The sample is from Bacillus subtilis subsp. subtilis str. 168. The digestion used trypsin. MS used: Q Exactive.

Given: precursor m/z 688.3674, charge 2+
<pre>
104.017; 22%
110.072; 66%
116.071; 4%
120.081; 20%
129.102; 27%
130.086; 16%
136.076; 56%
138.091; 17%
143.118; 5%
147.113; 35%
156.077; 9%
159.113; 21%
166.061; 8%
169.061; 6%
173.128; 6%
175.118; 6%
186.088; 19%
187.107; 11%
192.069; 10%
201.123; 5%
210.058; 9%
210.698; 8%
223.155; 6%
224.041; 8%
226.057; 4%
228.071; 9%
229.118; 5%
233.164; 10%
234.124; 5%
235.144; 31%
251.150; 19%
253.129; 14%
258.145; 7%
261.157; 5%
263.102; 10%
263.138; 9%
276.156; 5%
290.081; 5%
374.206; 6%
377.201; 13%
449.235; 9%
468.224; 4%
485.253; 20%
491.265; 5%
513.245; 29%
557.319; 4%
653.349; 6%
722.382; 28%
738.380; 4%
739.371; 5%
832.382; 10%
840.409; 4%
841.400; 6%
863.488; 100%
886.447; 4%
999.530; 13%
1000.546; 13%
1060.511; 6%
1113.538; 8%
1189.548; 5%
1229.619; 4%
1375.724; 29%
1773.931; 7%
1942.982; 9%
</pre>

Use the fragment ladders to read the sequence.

The precursor at m/z 688.3674, charge 2+, has a neutral mass of 1374.720 Da.

y series, C-terminal end first, starting from the mass of water plus a proton (19.018):
y1 147.113: +128.095 = K
y2 276.156: +129.043 = E
y3 377.201: +101.045 = T
y5 653.349: +276.148 = possibly L/I + Y (order not shown)
y7 863.488: +210.139 = possibly L/I + P (order not shown)
y8 1000.546: +137.058 = H
Last y -> MH+ (whole peptide): 375.18 = a gap of unknown composition

b ladder as read from the N-terminus, with a proton (1.007) as the base:
b2 263.102: +262.095 = possibly D + F, or M + M (order not shown)
b4 513.245: +250.143 = possibly H + L/I (order not shown)
b ion 886.447: +373.202 = a gap of unknown composition
b ion 999.530: +113.083 = L/I
b ion 1229.619: +230.089 = possibly E + T, or M + V (order not shown)
Difference between MH+ less water and the last b ion: 128.10 = K

Across the two ladders, b 263.102 to the complement of y 1000.546: 113.09 = L/I
Across the two ladders, b 886.447 to the complement of y 653.349: 163.06 = Y

Sequence with mass gaps: <262.095>LH<210.139>YLTEK. L is written for L/I.

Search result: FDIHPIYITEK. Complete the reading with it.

262.095 = FD (calculated 262.095)
210.139 = PI (calculated 210.137)
Calculated mass 1374.718 Da; observed 1374.720 Da.

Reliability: 0.99
Ions assigned:
- 147.113: y1 +K
- 276.156: y2 +E
- 377.201: y3 +T
- 653.349: y5 +YI
- 863.488: y7 +PI
- 1000.546: y8 +H
- 557.319: y9²⁺ +I
- 263.102: b2 +FD
- 513.245: b4 +IH
- 886.447: b7 +PIY
- 999.530: b8 +I
- 1229.619: b10 +TE
- 129.102: y1-H2O
- 130.086: y1-NH3
- 258.145: y2-H2O
- 491.265: b8-H2O²⁺
- 485.253: a4
- 1375.724: p
- 201.123: DI-CO internal
- 223.155: IH-CO internal
- 229.118: DI internal
- 251.150: IH internal
- 374.206: PIY internal
- 110.072: imm. H
- 120.081: imm. F
- 136.076: imm. Y